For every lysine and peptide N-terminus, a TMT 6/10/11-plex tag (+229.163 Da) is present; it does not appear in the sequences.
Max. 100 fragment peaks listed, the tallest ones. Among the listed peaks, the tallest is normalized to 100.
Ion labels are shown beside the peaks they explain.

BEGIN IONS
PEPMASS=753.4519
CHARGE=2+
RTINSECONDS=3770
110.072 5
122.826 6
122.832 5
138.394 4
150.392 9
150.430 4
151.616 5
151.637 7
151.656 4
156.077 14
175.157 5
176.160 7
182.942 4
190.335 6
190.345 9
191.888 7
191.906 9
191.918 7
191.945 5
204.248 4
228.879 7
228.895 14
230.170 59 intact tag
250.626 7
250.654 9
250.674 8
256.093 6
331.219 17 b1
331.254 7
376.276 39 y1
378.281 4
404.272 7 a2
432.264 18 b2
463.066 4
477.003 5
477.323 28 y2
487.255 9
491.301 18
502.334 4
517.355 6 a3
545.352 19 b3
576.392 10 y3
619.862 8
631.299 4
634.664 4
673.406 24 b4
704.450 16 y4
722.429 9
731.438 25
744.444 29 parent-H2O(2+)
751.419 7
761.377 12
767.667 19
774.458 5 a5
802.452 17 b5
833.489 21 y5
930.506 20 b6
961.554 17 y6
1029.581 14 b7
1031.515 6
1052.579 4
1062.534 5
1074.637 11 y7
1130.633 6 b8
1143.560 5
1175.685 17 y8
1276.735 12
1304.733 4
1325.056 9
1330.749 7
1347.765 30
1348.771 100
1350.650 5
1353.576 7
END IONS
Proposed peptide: TTIQEQVTK (confidence 99%)
Intensity explained: 44% | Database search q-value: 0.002 | Precursor neutral mass: 1504.889 Da

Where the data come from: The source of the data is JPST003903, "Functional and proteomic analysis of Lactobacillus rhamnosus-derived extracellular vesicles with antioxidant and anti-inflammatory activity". Sample species: Lacticaseibacillus rhamnosus. Recorded for this sample: strain: BS-Pro-8 (KCTC 15876BP); material: bacterial vesicles (extracellular vesicles and cell-derived vesicles, pooled); method: TMT 6-plex, nano-LC C18, Orbitrap Exploris 480; tmt channels: extracellular vesicles and cell-derived vesicles. Proteolysis was carried out with trypsin. Fragmentation | HCD.